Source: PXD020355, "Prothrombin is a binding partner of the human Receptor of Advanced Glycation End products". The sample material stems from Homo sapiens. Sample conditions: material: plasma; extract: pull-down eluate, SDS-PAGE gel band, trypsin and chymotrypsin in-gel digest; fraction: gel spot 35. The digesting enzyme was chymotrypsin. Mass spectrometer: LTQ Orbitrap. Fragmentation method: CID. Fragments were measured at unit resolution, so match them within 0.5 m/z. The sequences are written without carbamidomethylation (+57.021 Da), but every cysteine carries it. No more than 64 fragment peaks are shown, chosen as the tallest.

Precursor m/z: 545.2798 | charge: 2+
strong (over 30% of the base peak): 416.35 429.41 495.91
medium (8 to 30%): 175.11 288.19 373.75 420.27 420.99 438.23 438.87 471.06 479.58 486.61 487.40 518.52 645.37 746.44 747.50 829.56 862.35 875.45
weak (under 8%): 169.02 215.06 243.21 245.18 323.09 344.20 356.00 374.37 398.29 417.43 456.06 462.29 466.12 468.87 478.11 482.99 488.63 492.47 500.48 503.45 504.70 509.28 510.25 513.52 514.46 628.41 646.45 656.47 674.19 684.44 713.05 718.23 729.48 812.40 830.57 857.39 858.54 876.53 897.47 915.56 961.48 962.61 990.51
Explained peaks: 175.11 [y1]; 288.19 [y2]; 416.35 [y3]; 645.37 [y5]; 746.44 [y6]; 373.75 [y6++]; 875.45 [y7]; 438.23 [y7++]; 990.51 [y8]; 495.91 [y8++]; 215.06 [b2]; 344.20 [b3]; 674.19 [b6]; 915.56 [b8]; 398.29 [y3-H2O]; 628.41 [y5-NH3]; 729.48 [y6-NH3]; 857.39 [y7-H2O]; 429.41 [y7-H2O++]; 897.47 [b8-H2O]; 417.43 [y3 13C]; 646.45 [y5 13C]; 747.50 [y6 13C]; 876.53 [y7 13C]
Proposed sequence: VDETNDKIR 99%
Backbone bonds with an ion: 7 of 8 | Protein: Apolipoprotein B-100 (APOB, P04114) | Taxon: Homo sapiens | Order taken from the database: N5-D6